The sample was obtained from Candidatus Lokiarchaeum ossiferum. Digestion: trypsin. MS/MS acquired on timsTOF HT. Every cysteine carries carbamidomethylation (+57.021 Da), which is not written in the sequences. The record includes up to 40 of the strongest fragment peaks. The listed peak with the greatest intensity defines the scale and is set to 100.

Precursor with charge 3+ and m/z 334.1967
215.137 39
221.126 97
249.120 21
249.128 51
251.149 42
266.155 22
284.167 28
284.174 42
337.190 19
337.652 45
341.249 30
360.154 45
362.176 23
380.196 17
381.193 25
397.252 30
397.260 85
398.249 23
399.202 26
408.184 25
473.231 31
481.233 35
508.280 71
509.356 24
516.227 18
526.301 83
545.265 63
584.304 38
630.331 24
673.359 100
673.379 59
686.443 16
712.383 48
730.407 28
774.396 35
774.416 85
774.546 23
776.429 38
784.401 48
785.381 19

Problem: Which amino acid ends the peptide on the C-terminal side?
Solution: Lysine (K)

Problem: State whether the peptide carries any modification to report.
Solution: No, nothing to report.

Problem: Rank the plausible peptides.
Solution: LLTFELHK 99%

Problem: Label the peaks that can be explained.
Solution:
284.174: y2
337.190: y5 2+
380.196: internal ELH
397.252: y3
508.280: y4-H2O
526.301: y4
673.359: y5
774.416: y6

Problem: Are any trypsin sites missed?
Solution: Missed sites: 0.

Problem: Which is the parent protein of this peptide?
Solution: Uncharacterized protein (NEF87_004636, A0ABY6HYD1), residues 345 to 352.

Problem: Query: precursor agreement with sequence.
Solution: Calc. m/z 334.1990, error -7.0 ppm.

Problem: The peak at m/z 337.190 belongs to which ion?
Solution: m/z 337.190 corresponds to y5 2+, i.e. the last 5 residues (FELHK), charge 2+.